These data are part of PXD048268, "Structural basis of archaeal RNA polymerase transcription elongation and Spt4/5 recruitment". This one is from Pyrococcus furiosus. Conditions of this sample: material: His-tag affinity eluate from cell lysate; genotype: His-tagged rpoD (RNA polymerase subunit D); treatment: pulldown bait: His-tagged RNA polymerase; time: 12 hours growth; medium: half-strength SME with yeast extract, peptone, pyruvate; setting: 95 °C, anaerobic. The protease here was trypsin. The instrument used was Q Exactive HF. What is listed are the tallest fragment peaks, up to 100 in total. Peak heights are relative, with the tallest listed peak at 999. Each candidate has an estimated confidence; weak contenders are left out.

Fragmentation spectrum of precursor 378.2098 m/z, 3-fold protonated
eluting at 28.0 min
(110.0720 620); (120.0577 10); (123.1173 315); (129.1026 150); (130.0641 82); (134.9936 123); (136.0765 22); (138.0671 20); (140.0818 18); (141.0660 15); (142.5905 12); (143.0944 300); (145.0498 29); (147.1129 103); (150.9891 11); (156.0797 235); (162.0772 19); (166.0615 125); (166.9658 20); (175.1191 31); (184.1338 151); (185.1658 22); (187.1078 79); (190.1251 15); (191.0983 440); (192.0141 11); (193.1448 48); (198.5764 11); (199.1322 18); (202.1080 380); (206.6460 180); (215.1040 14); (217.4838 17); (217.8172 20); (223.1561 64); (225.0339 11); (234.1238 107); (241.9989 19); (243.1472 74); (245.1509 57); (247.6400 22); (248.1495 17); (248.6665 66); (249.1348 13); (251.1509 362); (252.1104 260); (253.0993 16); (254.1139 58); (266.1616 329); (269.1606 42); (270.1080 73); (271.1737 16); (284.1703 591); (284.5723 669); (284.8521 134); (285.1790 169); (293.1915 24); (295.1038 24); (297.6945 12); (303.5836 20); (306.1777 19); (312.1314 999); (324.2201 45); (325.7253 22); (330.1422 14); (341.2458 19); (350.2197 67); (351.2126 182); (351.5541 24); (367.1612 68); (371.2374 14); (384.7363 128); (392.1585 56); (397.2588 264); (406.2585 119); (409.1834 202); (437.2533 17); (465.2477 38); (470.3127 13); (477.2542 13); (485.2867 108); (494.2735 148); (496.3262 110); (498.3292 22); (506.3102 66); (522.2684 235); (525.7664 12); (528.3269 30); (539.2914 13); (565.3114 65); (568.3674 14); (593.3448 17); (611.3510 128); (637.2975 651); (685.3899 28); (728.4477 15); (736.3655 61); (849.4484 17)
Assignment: IAHEAEVVHK
Posterior probability: 75%
Could also be: none
Neutral mass: 1131.608 Da
Fragment assignments: 110.0720 (Imm-H); 129.1026 (y1-H2O); 142.5905 (y2²⁺); 147.1129 (y1); 266.1616 (y2-H2O); 284.1703 (y2); 306.1777 (y5²⁺); 494.2735 (a5); 522.2684 (b5); 593.3448 (y5-H2O); 611.3510 (y5); 849.4484 (b8)